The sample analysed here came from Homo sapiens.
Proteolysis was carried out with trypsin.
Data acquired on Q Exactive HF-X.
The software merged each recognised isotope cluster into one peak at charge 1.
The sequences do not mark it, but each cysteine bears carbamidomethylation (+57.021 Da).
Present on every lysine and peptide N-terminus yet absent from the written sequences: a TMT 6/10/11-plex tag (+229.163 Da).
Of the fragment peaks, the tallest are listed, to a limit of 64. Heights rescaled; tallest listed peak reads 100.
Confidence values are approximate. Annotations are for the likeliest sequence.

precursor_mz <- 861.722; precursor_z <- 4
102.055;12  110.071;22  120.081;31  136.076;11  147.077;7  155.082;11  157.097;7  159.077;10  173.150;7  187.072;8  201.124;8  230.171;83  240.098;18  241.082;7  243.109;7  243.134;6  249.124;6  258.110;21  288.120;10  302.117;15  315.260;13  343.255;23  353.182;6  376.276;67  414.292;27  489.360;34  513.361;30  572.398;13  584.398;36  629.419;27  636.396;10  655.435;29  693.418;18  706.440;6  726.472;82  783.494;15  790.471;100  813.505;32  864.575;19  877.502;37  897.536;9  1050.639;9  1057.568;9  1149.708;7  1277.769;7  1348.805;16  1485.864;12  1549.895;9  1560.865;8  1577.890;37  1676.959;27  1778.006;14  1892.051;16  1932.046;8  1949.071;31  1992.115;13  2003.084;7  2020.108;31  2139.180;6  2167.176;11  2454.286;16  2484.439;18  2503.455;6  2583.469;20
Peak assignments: 376.276 is y1 +K, 489.360 is y2 +I, 636.396 is y3 +M[Oxidation], 693.418 is y4 +G, 790.471 is y5 +P, 877.502 is y6 +S, 343.255 is b1 +I, 414.292 is b2 +A, 513.361 is b3 +V, 584.398 is b4 +A, 655.435 is b5 +A, 783.494 is b6 +Q, 897.536 is b7 +N, 1057.568 is b8 +C, 1577.890 is b10 +YK, 1676.959 is b11 +V, 1778.006 is b12 +T, 1892.051 is b13 +N, 1949.071 is b14 +G, 2020.108 is b15 +A, 2167.176 is b16 +F, 2454.286 is b19 +TGE, 572.398 is y3-CH4SO, 629.419 is y4-CH4SO, 726.472 is y5-CH4SO, 813.505 is y6-CH4SO, 1560.865 is b10-NH3, 1932.046 is b14-NH3, 2003.084 is b15-NH3, 315.260 is a1, 1549.895 is a10, 1992.115 is a15, 2139.180 is a16, 155.082 is internal PG, 159.077 is internal TG, 187.072 is internal GE, 201.124 is internal VT, 243.109 is internal QN, 243.134 is internal EI, 249.124 is internal FT, 288.120 is internal TGE, 302.117 is internal PGM[Oxidation], 102.055 is E immonium, 120.081 is F immonium, 136.076 is Y immonium, 230.171 is whole tag
Peptide call: IAVAAQNCYKVTNGAFTGEISPGM[Oxidation]IK
Probability: 99%
Monoisotopic mass: 3442.8561 Da
Intensity explained: 83%
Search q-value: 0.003
Protein: Triosephosphate isomerase (TPI1, P60174)
Neutral mass: 3442.859 Da
Order not shown by the fragments: Y9-K10, T17-E19